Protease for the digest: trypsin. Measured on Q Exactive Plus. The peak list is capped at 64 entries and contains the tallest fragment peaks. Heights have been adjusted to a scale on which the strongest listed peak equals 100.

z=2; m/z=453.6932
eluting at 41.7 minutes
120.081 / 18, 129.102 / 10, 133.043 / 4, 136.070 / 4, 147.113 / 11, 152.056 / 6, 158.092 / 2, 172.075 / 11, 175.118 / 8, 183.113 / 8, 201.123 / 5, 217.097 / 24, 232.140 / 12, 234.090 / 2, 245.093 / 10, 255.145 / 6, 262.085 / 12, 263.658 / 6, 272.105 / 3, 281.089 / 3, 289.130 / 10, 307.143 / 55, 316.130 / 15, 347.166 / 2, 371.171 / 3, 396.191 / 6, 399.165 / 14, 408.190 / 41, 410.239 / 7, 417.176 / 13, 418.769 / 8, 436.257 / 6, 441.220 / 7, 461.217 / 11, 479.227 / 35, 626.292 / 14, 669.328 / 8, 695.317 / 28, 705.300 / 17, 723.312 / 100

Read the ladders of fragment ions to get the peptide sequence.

The precursor has m/z 453.6932 and charge 2+, which gives a neutral mass of 905.372 Da.

Series: y; read from: C-terminus; start: water plus a proton (19.018):
y1 147.113: +128.095 = K
y2 307.143: +160.030 = C(+57.02)
y3 408.190: +101.047 = T
y4 479.227: +71.037 = A
y5 626.292: +147.065 = F
Interval from the last y ion to the full peptide (MH+): 280.09 = an unresolved gap

Putting the steps together: [gap 280.09]FATC(+57.02)K. This is not a full sequence.

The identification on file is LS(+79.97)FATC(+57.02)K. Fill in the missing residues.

LS(+79.97) accounts for the 280.09 gap (calc. 280.082).
Total: 905.372 Da calculated, 905.372 Da from the precursor.

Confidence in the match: 99%
Matched peaks: [(120.08, "imm(F)"), (129.10, "y1-H2O"), (133.04, "imm(C(cam))"), (147.11, "y1"), (183.11, "b2-H3PO4"), (281.09, "b2"), (289.13, "y2-H2O"), (307.14, "y2"), (408.19, "y3"), (461.22, "y4-H2O"), (479.23, "y4"), (626.29, "y5"), (695.32, "y6-H3PO4")]